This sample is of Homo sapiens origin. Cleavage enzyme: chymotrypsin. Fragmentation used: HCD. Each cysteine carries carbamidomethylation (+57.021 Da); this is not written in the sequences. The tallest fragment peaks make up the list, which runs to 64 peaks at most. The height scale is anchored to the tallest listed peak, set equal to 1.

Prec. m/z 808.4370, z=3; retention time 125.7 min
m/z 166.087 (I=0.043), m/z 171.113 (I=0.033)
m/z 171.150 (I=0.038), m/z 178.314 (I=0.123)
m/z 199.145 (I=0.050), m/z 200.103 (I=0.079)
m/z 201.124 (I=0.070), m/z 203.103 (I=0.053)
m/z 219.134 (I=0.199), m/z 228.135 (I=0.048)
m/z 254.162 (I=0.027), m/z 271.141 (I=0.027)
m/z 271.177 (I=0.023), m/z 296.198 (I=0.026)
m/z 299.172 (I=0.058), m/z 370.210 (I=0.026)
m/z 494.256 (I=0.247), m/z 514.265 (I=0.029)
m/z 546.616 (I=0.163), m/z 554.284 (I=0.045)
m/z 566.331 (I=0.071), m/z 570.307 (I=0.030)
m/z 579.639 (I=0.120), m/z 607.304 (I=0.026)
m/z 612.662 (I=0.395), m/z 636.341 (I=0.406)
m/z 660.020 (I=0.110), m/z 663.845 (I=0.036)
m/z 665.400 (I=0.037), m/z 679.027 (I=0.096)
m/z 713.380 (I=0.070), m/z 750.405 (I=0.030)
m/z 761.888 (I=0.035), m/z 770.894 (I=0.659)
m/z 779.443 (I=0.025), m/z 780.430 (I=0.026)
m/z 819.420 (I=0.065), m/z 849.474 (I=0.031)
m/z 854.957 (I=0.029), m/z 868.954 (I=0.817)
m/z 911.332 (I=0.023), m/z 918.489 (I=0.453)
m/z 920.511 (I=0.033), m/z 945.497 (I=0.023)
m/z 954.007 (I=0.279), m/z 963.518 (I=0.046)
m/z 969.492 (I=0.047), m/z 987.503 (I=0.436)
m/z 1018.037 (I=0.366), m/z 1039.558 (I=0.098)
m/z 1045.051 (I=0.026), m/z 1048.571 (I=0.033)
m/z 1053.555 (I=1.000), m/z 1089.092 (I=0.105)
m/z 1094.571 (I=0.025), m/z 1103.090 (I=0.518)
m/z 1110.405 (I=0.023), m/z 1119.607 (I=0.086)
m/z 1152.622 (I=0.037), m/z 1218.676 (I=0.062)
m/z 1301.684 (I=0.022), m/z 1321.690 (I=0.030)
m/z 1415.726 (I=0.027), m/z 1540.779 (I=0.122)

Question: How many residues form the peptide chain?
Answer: 23 residues in total.

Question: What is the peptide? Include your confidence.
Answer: RPRDVTFDPELVDPVVAAGAVVT
Conf.: 99%
Close rivals: none close

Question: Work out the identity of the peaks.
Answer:
int(VA)	171.113
int(VV-CO)	171.150
int(VV)	199.145
int(AAG)	200.103
y2-H2O	201.124
y2	219.134
int(GAV)	228.135
b2	254.162
int(AAGA)	271.141
int(PVV)	296.198
int(VAAG)	299.172
b8(2+)	494.256
int(PELVD)	554.284
b10(2+)	607.304
b11(2+)	663.845
b12(2+)	713.380
b13-H2O(2+)	761.888
b13(2+)	770.894
b14(2+)	819.420
b15(2+)	868.954
b16(2+)	918.489
b17-NH3(2+)	945.497
b17(2+)	954.007
b8-H2O	969.492
b8	987.503
b19(2+)	1018.037
b20-NH3(2+)	1045.051
b20(2+)	1053.555
b21-NH3(2+)	1094.571
b21(2+)	1103.090
b22(2+)	1152.622
b13	1540.779

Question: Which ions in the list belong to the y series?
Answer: y2.

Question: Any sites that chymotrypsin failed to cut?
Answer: 2, namely after F7 and L11.